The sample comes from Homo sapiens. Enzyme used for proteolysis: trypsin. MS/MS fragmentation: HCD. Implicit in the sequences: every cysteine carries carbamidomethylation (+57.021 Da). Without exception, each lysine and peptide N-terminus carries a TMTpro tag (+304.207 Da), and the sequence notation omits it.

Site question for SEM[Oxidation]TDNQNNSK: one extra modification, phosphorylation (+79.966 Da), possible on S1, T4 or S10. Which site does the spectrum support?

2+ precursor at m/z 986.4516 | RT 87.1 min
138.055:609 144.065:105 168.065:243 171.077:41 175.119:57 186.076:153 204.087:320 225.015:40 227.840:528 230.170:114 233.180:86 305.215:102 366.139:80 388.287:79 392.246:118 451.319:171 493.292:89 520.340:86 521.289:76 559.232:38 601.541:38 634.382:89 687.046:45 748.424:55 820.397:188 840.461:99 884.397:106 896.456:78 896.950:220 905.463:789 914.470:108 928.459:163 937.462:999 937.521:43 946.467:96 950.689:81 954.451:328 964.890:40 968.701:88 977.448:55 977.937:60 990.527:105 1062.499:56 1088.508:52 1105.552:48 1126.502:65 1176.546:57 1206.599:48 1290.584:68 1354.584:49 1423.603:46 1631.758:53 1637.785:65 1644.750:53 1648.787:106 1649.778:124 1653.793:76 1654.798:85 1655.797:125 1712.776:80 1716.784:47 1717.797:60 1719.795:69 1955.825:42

Putting the modification on S10 matches b5 at 884.397, y6 at 1088.508 and b7 at 1126.502; putting it on T4 does not. Agreement with b1 at 392.246, b2 at 521.289 and b5 at 884.397 is found for S10 but not for S1. It is on S10, making the peptide SEM[Oxidation]TDNQNNS[Phospho]K.

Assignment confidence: 99%
What each peak is: y1 451.319 | y6 1088.508 | b1 392.246 | b2 521.289 | b5 884.397 | b7 1126.502 | b9 1354.584 | y2-H3PO4 520.340 | y3-H3PO4 634.382 | y4-H3PO4 748.424 | y6-H3PO4 990.527 | y7-H3PO4 1105.552 | y8-H3PO4 1206.599 | b5-CH4SO 820.397 | b7-CH4SO 1062.499 | b8-CH4SO 1176.546 | b9-CH4SO 1290.584 | b10-H3PO4 1423.603 | a2 493.292 | p-H3PO4²⁺ 937.462 | p-CH4SO²⁺ 954.451 | p-H2O²⁺ 977.448 | p-NH3²⁺ 977.937 | intact tag 305.215